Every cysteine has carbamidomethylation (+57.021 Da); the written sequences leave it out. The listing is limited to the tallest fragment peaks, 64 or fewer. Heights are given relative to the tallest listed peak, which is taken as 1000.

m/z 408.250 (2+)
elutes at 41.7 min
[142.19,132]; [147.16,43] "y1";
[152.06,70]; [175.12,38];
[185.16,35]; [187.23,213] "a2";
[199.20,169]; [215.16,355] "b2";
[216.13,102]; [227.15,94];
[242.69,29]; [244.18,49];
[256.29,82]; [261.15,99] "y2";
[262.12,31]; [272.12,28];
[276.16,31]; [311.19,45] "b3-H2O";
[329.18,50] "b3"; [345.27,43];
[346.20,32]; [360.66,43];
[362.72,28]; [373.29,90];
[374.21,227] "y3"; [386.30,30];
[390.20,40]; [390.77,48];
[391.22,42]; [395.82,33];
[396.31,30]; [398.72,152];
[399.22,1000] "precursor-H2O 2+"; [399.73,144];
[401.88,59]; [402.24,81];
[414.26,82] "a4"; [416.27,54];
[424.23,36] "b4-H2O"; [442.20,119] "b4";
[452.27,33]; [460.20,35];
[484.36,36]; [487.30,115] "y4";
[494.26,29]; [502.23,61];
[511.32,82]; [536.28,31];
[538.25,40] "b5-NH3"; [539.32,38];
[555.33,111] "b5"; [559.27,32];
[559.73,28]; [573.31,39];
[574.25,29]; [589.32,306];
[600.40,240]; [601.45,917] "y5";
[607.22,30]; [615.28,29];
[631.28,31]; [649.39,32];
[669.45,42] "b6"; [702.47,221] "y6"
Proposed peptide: LTNILNK 99%
Chemical formula: C36H66N10O11 | Matched intensity: 56% | Bonds covered: 6 of 6 | Protein: valine--tRNA ligase (AB1Y20_012672, A0AB34IJ22) | Location: 383-389 | Organism: Prymnesium parvum | Precursor neutral mass: 814.485 Da

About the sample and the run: Sample source (organism): Prymnesium parvum. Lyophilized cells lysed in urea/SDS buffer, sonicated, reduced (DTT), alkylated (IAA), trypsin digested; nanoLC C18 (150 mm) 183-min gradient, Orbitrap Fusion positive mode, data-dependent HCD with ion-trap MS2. Sample details: strain: 12B1; material: lyophilized cell pellet; extract: tryptic peptides (urea/SDS lysate). Protein digestion was performed with trypsin. Instrument: Orbitrap Fusion, CID. Low-resolution MS/MS; allow 0.5 m/z on fragment masses.